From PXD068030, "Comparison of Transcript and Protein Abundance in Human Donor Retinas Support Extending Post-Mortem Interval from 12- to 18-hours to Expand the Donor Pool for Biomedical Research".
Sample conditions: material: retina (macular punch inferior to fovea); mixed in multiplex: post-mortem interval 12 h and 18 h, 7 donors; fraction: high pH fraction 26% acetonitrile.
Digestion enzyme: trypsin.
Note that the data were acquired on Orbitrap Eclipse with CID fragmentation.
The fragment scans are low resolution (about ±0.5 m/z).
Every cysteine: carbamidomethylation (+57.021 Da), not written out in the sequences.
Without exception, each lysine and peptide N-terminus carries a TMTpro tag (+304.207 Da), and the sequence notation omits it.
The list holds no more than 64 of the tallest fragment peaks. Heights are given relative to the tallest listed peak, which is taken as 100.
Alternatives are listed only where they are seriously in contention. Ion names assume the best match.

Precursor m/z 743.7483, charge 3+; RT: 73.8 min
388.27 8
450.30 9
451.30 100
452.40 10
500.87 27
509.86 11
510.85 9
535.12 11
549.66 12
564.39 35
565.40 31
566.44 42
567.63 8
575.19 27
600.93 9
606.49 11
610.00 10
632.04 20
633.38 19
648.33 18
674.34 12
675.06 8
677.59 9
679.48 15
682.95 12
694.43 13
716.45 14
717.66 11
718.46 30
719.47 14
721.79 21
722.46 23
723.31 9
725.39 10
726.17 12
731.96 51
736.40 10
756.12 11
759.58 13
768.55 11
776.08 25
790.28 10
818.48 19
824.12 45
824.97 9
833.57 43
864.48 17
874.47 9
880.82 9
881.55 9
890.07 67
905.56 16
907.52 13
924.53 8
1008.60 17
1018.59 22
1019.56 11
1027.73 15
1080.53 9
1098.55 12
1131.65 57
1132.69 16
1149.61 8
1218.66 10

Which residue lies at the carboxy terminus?
Lysine, i.e. K.

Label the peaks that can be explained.
y1 (451.30), y2 (564.39), y3 (679.48), y4 (736.40), y5 (864.48), y7 (1098.55), y8++ (606.49), y11++ (756.12), b5 (818.48), b6 (905.56), b7 (1018.59), b7++ (509.86), b8 (1131.65), b8++ (566.44), b9 (1218.66), b9++ (610.00), b12++ (776.08), b13++ (833.57), b14++ (890.07), y4-H2O (718.46), y1 isotope (452.40), b7 isotope (1019.56), b8 isotope (1132.69)

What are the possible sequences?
{"VEADVSLLSM[Oxidation]QGDLK": "99%"}

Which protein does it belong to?
Protein AHNAK2 (AHNAK2, Q8IVF2), residues 705 to 719.

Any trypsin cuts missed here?
No missed sites.

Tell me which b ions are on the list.
b5, b6, b7, b8, b9, b12, b13 and b14.

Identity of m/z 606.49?
Ion: y8++. m/z: 606.49. Corresponds to the last 8 residues (LSMQGDLK), charge 2+.